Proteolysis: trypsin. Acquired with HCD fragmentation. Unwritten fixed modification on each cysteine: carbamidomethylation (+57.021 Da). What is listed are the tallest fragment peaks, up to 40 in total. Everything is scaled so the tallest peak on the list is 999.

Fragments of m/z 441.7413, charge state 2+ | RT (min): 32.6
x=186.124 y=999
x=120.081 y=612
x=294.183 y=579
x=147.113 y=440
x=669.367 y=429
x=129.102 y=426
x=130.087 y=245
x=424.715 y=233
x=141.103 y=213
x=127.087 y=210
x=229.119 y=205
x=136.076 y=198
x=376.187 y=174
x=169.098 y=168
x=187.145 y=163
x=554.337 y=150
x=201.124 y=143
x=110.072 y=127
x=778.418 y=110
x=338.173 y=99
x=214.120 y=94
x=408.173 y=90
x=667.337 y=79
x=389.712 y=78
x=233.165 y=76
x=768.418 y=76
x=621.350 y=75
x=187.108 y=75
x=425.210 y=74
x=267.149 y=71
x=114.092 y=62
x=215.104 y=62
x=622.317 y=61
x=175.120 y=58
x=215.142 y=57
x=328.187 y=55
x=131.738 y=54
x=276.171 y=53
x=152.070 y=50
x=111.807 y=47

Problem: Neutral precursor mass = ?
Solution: 881.468 Da, calculated as (m/z − 1.00728) × 2.

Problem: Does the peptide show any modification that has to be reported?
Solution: None to report.

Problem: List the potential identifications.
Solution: NVDLFFK
Probability: 0.99

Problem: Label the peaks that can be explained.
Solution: 186.124: a2 | 120.081: immonium F | 294.183: y2 | 147.113: y1 | 669.367: y5 | 129.102: y1-18 | 130.087: y1-17 | 229.119: internal DL | 376.187: internal DLF | 554.337: y4 | 201.124: internal DL-28 | 214.120: b2 | 187.108: internal VD-28 | 425.210: b4-17 | 215.104: internal VD | 328.187: internal VDL | 276.171: y2-18

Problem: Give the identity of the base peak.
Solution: Identity of m/z 186.124: a2 - the first 2 residues (NV), charge 1+, minus CO.

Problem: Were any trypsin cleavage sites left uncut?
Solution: None present.

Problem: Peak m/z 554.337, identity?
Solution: You are looking at y4 at m/z 554.337, which corresponds to the last 4 residues (LFFK), charge 1+.